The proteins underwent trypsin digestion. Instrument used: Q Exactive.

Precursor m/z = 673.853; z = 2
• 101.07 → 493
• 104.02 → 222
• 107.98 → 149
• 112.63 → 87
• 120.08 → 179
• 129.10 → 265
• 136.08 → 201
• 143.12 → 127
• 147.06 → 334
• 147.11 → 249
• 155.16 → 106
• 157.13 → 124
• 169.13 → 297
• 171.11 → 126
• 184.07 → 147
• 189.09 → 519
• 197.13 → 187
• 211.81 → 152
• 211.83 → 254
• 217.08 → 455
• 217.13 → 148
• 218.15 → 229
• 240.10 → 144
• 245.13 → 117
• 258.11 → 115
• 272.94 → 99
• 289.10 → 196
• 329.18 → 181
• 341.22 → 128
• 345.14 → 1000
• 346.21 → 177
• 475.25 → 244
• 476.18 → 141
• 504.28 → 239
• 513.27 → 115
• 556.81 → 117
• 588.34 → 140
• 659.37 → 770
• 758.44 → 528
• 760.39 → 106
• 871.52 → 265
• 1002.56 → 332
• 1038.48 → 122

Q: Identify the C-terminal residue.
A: Residue: lysine (K).

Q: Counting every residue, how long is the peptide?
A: 12 residues long.

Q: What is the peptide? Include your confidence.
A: SEQMLVALEQAK - 99%

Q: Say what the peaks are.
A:
  101.07 imm. Q
  129.10 y1-H2O
  143.12 VA-CO internal
  147.11 y1
  171.11 VA internal
  189.09 a2
  217.08 b2
  218.15 y2
  240.10 EQ-H2O internal
  245.13 ML internal
  258.11 EQ internal
  329.18 y3-NH3
  345.14 b3
  346.21 y3
  475.25 y4
  476.18 b4
  556.81 y10-H2O^2+
  588.34 y5
  659.37 y6
  758.44 y7
  871.52 y8
  1002.56 y9

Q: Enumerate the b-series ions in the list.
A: b2, b3 and b4.

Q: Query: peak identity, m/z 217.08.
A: For m/z 217.08, the assignment is b2: the first 2 residues (SE), charge 1+.